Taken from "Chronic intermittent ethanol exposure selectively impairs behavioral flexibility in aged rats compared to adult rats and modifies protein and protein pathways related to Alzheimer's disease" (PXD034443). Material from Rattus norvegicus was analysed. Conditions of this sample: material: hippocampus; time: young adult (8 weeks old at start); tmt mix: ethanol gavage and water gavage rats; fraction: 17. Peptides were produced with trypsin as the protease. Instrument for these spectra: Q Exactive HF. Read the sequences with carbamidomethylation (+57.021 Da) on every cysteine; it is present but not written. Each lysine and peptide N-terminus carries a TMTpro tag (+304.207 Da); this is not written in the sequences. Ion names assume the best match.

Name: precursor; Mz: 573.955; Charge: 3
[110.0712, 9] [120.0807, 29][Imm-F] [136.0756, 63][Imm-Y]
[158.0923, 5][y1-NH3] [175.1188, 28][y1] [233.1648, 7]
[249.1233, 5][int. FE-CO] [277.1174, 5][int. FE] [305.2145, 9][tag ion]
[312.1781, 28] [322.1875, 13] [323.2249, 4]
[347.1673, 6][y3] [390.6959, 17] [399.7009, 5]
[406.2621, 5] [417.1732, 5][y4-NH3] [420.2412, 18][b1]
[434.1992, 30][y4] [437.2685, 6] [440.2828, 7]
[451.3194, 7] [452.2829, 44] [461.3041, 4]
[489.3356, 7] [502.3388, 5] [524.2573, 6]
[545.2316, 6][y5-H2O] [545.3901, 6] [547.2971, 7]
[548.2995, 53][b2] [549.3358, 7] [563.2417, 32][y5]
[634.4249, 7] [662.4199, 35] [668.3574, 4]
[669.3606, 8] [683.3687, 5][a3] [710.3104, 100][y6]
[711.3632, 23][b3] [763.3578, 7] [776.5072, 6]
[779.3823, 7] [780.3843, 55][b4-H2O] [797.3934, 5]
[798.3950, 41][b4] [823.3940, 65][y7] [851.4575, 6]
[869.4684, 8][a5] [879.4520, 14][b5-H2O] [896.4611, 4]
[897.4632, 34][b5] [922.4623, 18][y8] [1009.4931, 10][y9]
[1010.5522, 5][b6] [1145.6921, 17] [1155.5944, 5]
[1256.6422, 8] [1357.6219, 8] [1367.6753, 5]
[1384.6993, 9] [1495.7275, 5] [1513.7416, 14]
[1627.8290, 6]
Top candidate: DQYSVIFESGDR [0.99]
PTMs: only the fixed ones; Calculated mass: 1718.8436 Da; Intensity explained: 65%; Bonds covered: 10 of 11; Species: Rattus norvegicus